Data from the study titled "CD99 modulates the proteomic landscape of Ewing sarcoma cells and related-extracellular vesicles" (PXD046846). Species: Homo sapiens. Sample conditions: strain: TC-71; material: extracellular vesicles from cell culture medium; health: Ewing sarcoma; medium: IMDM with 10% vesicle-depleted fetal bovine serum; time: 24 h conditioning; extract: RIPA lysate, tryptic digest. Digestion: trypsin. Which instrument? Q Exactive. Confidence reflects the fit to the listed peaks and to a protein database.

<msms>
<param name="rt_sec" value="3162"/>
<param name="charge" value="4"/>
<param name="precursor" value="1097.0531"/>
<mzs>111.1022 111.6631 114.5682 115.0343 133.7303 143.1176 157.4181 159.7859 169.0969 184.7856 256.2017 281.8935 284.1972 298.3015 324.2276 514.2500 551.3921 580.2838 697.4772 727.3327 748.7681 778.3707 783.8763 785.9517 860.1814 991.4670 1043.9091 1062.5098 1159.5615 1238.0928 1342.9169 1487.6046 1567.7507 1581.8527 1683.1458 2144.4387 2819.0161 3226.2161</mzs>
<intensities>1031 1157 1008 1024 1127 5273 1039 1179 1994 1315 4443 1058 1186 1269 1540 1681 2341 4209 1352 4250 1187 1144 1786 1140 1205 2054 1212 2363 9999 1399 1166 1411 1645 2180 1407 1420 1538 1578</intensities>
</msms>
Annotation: a1 143.1176; PA internal 169.0969; a2 256.2017; b2 284.1972; PLL internal 324.2276; b4 514.2500; y11^2 580.2838; b12^2 727.3327; b13^2 783.8763; y9 991.4670; y10 1062.5098; y11 1159.5615; y15 1581.8527
Peptide call: [Carbamidomethyl]-ILDDLSPHDQFDLISFSSEATTWKPLLVPASTENVNEAK
Estimated confidence: 35%
Could also be: -